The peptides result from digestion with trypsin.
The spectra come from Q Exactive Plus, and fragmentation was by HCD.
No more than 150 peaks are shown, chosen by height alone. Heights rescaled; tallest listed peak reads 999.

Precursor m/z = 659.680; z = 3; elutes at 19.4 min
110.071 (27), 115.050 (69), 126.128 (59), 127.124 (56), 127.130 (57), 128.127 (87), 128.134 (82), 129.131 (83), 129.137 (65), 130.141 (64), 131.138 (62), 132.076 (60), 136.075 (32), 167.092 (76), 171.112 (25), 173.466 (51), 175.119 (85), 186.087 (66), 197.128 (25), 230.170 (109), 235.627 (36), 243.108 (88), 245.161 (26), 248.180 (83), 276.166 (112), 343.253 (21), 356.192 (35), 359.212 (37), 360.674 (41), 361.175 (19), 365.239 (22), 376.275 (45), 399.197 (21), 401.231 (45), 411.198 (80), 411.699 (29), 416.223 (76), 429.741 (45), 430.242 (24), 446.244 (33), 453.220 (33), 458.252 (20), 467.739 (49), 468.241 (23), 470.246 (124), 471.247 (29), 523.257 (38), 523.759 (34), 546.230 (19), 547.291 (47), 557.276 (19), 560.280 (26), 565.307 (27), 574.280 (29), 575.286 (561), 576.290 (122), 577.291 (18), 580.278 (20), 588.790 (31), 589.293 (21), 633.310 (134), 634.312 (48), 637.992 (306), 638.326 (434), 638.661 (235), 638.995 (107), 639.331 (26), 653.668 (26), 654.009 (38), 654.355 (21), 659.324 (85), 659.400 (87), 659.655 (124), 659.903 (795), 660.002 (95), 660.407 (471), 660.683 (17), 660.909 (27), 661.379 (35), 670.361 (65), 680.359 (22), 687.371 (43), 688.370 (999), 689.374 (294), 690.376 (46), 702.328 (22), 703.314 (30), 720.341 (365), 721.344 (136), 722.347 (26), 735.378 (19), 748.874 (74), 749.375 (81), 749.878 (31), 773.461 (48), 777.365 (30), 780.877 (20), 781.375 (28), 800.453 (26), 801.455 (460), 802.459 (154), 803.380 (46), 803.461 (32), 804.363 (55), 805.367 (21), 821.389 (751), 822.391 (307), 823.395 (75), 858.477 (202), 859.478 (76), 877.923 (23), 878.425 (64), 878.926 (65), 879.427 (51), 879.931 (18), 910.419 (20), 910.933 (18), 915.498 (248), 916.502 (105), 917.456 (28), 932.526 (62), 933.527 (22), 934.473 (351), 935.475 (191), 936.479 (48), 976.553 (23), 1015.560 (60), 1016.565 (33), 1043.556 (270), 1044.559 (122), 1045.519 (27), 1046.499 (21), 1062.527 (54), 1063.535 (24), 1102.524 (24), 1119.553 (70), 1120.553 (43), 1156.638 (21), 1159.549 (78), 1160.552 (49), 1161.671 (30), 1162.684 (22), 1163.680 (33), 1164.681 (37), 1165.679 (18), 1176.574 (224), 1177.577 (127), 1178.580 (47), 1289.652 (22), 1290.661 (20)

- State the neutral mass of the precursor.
  The expression (m/z − 1.00728) × 3 evaluates to 1976.018 Da.

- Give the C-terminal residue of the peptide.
  Arginine, symbol R.

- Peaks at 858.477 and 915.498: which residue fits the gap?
  Spacing 57.021 -> glycine (G), residue mass 57.021.

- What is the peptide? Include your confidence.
  [TMT6plex]-ESELLGGQLTSYH[Carbamidomethyl]TR, 90%

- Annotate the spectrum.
  175.119	y1
276.166	y2
470.246	y3
235.627	y3^2
633.310	y4
720.341	y5
360.674	y5^2
821.389	y6
411.198	y6^2
934.473	y7
467.739	y7^2
1062.527	y8
1119.553	y9
560.280	y9^2
1176.574	y10
588.790	y10^2
1289.652	y11
359.212	b1
446.244	b2
575.286	b3
688.370	b4
801.455	b5
858.477	b6
915.498	b7
1043.556	b8
1156.638	b9
453.220	y3-NH3
702.328	y5-H2O
703.314	y5-NH3
803.380	y6-H2O
804.363	y6-NH3
523.257	y8-NH3^2
1102.524	y9-NH3
1159.549	y10-NH3
580.278	y10-NH3^2
557.276	b3-H2O
670.361	b4-H2O
547.291	a3
773.461	a5
1015.560	a8
654.009	prec-NH3^3
115.050	int. GG
171.112	int. LG
186.087	int. GQ
243.108	int. GGQ
356.192	int. LGGQ
546.230	int. TSYH[Carbamidomethyl]
110.071	immonium H
136.075	immonium Y
230.170	cleaved tag
126.128	reporter ion
127.124	reporter ion
127.130	reporter ion
128.127	reporter ion
128.134	reporter ion
129.131	reporter ion
129.137	reporter ion
130.141	reporter ion
131.138	reporter ion
361.175	y5^2 13C
411.699	y6^2 13C
468.241	y7^2 13C
471.247	y3 13C
523.759	y8-NH3^2 13C
576.290	b3 13C
577.291	b3 13C2
589.293	y10^2 13C
634.312	y4 13C
689.374	b4 13C
690.376	b4 13C2
721.344	y5 13C
722.347	y5 13C2
802.459	b5 13C
803.461	b5 13C2
805.367	y6-NH3 13C
822.391	y6 13C
823.395	y6 13C2
859.478	b6 13C
916.502	b7 13C
935.475	y7 13C
936.479	y7 13C2
1016.565	a8 13C
1044.559	b8 13C
1063.535	y8 13C
1120.553	y9 13C
1160.552	y10-NH3 13C
1177.577	y10 13C
1178.580	y10 13C2
1290.661	y11 13C

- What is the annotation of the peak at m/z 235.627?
  mz=235.627; ion=y3^2; description=the last 3 residues (HTR), charge 2+